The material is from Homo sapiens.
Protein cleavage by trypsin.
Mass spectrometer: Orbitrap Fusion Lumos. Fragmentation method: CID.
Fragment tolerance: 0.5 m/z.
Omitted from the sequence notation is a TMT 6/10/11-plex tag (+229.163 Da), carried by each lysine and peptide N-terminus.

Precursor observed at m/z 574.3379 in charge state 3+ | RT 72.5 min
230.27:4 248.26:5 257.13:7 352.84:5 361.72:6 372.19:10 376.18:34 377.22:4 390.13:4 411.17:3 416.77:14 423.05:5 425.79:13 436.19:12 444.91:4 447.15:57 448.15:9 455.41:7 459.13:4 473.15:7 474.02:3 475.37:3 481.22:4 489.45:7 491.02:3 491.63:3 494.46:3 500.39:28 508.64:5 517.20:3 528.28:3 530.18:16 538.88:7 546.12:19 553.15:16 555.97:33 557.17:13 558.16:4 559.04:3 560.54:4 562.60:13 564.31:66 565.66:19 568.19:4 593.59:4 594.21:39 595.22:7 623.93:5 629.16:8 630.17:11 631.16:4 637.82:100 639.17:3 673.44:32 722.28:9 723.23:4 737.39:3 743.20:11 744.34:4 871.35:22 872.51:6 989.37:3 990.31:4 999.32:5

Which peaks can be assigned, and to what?
376.18 y1 +K, 447.15 y2 +A, 594.21 y3 +F, 722.28 y4 +Q, 425.79 y5 2+ +Q, 546.12 y7 2+ +LQ, 630.17 b4, 743.20 b5 +L, 871.35 b6 +Q, 436.19 b6 2+, 500.39 b7 2+ +Q, 564.31 b8 2+ +Q, 637.82 b9 2+ +F, 673.44 b10 2+ +A, 473.15 a3, 372.19 b5 2+ or a2, 629.16 b9-H2O 2+ or b9-NH3 2+, 377.22 y1 iso1, 448.15 y2 iso1, 595.22 y3 iso1, 631.16 b4 iso1, 723.23 y4 iso1, 744.34 b5 iso1, 872.51 b6 iso1

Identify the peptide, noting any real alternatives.
GLTELQQQFAK
Certainty: confident

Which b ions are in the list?
b4, b5, b6, b7, b8, b9 and b10.